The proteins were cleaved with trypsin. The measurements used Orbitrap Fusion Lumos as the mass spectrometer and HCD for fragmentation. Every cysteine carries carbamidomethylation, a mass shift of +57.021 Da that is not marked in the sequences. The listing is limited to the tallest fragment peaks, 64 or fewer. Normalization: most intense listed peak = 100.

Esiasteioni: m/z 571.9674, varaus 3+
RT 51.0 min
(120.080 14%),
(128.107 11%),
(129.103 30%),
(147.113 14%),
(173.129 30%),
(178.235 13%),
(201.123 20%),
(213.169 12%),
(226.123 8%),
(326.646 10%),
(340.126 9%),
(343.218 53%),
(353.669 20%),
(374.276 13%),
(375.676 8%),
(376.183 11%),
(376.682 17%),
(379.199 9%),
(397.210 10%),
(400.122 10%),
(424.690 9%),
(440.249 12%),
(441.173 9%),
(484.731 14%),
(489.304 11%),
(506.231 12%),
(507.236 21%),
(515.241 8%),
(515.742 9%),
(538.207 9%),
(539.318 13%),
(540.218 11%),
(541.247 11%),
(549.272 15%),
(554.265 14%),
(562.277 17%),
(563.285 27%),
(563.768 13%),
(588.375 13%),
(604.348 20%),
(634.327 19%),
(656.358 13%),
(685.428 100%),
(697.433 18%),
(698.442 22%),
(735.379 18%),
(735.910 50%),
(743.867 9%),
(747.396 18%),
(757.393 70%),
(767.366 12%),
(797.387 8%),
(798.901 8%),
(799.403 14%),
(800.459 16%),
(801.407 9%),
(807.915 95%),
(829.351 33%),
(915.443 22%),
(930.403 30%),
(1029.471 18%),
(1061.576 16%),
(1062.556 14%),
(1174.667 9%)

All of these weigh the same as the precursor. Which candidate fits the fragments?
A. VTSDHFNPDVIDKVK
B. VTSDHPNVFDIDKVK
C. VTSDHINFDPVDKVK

VTSDHINFDPVDKVK, candidate C.

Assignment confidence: very strong, 99%
Peak assignments: immonium F 120.080 | y1-H2O 129.103 | y1 147.113 | a2 173.129 | b2 201.123 | SDH internal 340.126 | y6²⁺ 343.218 | y3 374.276 | b7-NH3²⁺ 375.676 | TSDH internal 441.173 | y4 489.304 | b9-H2O²⁺ 506.231 | b9²⁺ 515.241 | b9²⁺+i 515.742 | PVDKV internal 539.318 | b10²⁺ 563.768 | y5 588.375 | y11²⁺ 656.358 | y6 685.428 | y13²⁺ 757.393 | b7 767.366 | y14-H2O²⁺ 798.901 | y14-NH3²⁺ 799.403 | y7 800.459 | y14²⁺ 807.915 | b9 1029.471 | y9 1061.576 | y10 1174.667